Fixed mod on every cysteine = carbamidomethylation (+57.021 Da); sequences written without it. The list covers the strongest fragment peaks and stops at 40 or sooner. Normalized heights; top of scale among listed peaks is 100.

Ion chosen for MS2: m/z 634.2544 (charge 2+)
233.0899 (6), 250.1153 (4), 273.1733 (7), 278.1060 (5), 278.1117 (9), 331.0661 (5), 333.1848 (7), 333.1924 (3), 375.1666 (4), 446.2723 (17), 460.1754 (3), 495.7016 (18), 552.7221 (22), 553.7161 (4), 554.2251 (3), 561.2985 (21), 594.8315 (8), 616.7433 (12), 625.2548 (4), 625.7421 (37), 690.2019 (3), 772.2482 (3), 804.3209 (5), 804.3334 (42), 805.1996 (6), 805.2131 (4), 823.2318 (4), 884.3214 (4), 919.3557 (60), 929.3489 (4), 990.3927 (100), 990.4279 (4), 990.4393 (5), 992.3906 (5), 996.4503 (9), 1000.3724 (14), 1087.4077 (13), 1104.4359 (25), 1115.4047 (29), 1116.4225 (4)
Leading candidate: YNADY[Phospho]DLSAR (99%)
Chemical formula: C51H75N14O22P
Calculated mass: 1266.4918 Da
Error: +1.9 ppm
Explained intensity: 70%
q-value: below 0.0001
Protein's organism: Homo sapiens
Observed mass: 1266.494 Da
Matched peaks: a2+ (250.1153), b2+ (278.1117), y3+ (333.1848), y4+ (446.2723), y8++ (495.7016), y9++ (552.7221), y5+ (561.2985), precursor-NH3++ (625.7421), y6+ (804.3334), b6-NH3+ (805.2131), y7+ (919.3557), y8+ (990.3927), y9-NH3+ (1087.4077), y9+ (1104.4359)

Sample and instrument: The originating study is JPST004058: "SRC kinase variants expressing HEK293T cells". Sample source (organism): Homo sapiens. Sample conditions: strain: HEK293T; material: cell lysate; extract: TiO2 phosphopeptide enrichment. Digestion of the proteins employed trypsin.